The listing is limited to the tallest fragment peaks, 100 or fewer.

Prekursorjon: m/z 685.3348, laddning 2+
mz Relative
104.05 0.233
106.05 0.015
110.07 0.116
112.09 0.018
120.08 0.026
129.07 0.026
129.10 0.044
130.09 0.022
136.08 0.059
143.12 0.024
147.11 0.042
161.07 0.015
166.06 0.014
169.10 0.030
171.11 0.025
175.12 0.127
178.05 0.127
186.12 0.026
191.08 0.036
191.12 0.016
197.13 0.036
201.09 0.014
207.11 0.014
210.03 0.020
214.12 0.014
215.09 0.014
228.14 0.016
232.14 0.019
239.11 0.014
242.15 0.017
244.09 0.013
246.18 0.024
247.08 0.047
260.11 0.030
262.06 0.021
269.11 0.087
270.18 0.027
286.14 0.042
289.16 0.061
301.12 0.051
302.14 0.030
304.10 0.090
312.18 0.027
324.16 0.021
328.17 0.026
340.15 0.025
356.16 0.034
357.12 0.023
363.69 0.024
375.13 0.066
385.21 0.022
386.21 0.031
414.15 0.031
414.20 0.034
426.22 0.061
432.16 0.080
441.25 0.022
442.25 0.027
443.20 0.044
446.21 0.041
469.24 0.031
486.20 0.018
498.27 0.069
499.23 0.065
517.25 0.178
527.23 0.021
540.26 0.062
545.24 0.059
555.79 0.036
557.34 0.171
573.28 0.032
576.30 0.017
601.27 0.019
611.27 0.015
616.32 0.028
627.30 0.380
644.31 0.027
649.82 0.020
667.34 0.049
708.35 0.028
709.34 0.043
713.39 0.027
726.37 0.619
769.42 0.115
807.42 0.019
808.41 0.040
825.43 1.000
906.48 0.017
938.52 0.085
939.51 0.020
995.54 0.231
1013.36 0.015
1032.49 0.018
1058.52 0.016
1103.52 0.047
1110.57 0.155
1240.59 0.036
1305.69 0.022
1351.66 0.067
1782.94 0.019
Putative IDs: {"AGMDGIVVSNHGGR": "99%"}
Modified residues: none | Cleavages seen: 13 of 13 | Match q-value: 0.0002 | Organism: Streptomyces rimosus | Order not fixed by the main ion series: none
Assigned peaks:
825.43 → y8
726.37 → y7
627.30 → y6
104.05 → immonium M
995.54 → y10
517.25 → a6
1110.57 → y11
175.12 → y1
110.07 → immonium H
304.10 → internal-GMD
938.52 → y9
432.16 → b5
498.27 → y10^2+
375.13 → b4
540.26 → y5
426.22 → y4
289.16 → y3
545.24 → b6
247.08 → internal-MD
709.34 → y7-NH3
286.14 → internal-DGI
808.41 → y8-NH3
555.79 → y11^2+
414.15 → b5-H2O
260.11 → b3
708.35 → y7-H2O
616.32 → a7
270.18 → internal-GIV
644.31 → b7
129.07 → b2
171.11 → internal-GI
363.69 → y7^2+
143.12 → internal-GI-CO
357.12 → b4-H2O
385.21 → internal-DGIV
527.23 → b6-H2O
649.82 → y13^2+
807.42 → y8-H2O
232.14 → y2
112.09 → immonium R-NH3

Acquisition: Organism(s): Streptomyces rimosus subsp. rimosus. Sample details: material: cells. Proteins were digested with trypsin. The mass spectrometer used for acquisition was Q Exactive HF. The peak lists were processed by MaxQuant, which moves fragments of known charge to their 1+ m/z.